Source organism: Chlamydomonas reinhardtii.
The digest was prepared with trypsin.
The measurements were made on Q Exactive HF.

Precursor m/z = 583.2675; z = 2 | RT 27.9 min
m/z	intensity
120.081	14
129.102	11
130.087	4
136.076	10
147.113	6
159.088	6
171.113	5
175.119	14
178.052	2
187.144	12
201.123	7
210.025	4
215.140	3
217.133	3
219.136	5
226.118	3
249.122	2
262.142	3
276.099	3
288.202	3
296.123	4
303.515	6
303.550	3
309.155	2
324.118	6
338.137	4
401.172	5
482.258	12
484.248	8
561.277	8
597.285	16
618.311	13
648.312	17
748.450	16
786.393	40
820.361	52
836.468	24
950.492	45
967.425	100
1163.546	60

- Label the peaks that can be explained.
  F immonium 120.081; a2 171.113; y1 175.119; y4 561.277; y5 648.312; y7 820.361; y8 967.425

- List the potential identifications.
  1) TPFGDSEAWR (prob. 99%)

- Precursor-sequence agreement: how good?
  The error is +0.4 ppm, given a calculated m/z of 583.2673.

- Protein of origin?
  Phospholipid/glycerol acyltransferase domain-containing protein (CHLRE_05g248150v5, A0A2K3DS05), residues 30 to 39.

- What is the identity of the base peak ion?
  At m/z 967.425 the ion is y8, which denotes the last 8 residues (FGDSEAWR), charge 1+.

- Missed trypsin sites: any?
  None.